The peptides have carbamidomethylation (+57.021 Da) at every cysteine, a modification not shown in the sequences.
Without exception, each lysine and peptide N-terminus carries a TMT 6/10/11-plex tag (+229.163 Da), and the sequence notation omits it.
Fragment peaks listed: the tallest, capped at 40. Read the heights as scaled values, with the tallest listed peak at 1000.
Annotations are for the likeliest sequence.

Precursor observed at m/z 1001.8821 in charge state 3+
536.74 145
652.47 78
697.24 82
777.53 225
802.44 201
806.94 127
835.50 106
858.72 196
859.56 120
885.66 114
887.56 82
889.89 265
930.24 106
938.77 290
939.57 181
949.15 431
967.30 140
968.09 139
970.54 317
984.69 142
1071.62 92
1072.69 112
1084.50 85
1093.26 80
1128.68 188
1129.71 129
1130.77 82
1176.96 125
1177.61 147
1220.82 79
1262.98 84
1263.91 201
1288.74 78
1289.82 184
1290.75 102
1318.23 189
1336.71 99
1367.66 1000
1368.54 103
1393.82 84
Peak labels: 652.47 is y6 | 1071.62 is y11 | 1128.68 is y12 | 1288.74 is y13 | 806.94 is y16^2+ | 858.72 is b14^2+ | 938.77 is b15^2+ | 967.30 is b16^2+ | 1176.96 is b21^2+ or y23-H2O^2+ | 1129.71 is y12 iso1
Suggested sequence: AHVPTLTEEQGPLLCGPPGPAPALVPR (60%)

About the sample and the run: The specimen is from Homo sapiens. Sample details: run type: fraction series; strain: Jurkat; material: cells; health: T-cell acute lymphoblastic leukemia cell line; time: 4 hours; tmt channels: vehicle (DMSO) x3, ALV1 1 µM, ALV2 1 µM; fraction: 17. For digestion, trypsin was used. The spectra come from Orbitrap Fusion Lumos, and fragmentation was by CID. Low-resolution MS/MS; allow 0.5 m/z on fragment masses.